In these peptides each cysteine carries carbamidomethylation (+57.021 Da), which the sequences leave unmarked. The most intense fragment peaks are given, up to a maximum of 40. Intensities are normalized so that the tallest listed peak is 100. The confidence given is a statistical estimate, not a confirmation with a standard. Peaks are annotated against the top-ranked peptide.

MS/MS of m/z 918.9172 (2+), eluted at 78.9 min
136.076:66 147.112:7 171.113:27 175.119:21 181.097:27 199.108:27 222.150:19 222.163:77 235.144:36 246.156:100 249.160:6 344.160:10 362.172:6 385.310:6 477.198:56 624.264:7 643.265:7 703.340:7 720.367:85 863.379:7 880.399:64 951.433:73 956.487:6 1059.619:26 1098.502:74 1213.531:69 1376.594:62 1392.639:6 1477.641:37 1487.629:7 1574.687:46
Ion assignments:
y1+	175.12
y2+	246.16
y6+	720.37
y7+	880.40
y8+	951.43
y9+	1098.50
y10+	1213.53
y11+	1376.59
y12+	1477.64
y13+	1574.69
y3-NH3+	344.16
y6-NH3+	703.34
y7-NH3+	863.38
a2+	235.14
internal PT-CO	171.11
internal PT-H2O	181.10
internal PT	199.11
internal YPT	362.17
internal PTYD	477.20
internal PTYDF	624.26
immonium Y	136.08
Match: VYPTYDFACPYVDAR
P(correct): 99%
Next best: none close
Mods: only the fixed ones; Precursor error: +0.5 ppm; Matched intensity: 84%; Bond coverage: 10 of 14; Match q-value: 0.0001; Source protein: glutamate--tRNA ligase (KK1_003859, A0A151SRX7); Protein positions: 397-411

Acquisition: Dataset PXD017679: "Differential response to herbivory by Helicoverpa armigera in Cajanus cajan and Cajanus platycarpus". The sample originates from Cajanus cajan. The sample: material: leaf. Proteins were cut into peptides with trypsin. These spectra were measured on Q Exactive HF.